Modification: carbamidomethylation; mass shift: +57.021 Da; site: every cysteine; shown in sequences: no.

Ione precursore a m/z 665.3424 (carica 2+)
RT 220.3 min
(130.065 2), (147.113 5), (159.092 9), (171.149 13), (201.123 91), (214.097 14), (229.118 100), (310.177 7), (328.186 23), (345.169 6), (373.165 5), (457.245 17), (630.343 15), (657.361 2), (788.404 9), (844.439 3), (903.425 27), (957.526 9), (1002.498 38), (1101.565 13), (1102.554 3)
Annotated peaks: 147.113 = y1, 310.177 = y2, 457.245 = y3, 657.361 = y5, 788.404 = y6, 903.425 = y7, 1002.498 = y8, 1101.565 = y9, 229.118 = b2, 328.186 = b3, 201.123 = a2
First choice: DLVVDMSIFYK
Estimated probability: 0.99
Modified residues: none; Molecular formula: C62H96N12O18S; Theoretical neutral mass: 1328.6686 Da; Explained intensity: 81%; Cleavages seen: 8 of 10; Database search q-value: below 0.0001; Protein match: Succinate dehydrogenase iron-sulfur subunit (sdhB, Q88FA8); Species: Pseudomonas putida; Neutral mass: 1328.670 Da; Order not fixed by the main ion series: D1-L2, S7-I8

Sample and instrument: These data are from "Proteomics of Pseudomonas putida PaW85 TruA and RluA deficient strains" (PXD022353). Species: Pseudomonas putida KT2440. Conditions of this sample: strain: PaW85 (KT2440 isogenic); material: whole cells; genotype: wild type; medium: M9 glucose + casamino acids; time: mid-log phase. Cleavage enzyme: trypsin. The data come from LTQ Orbitrap XL.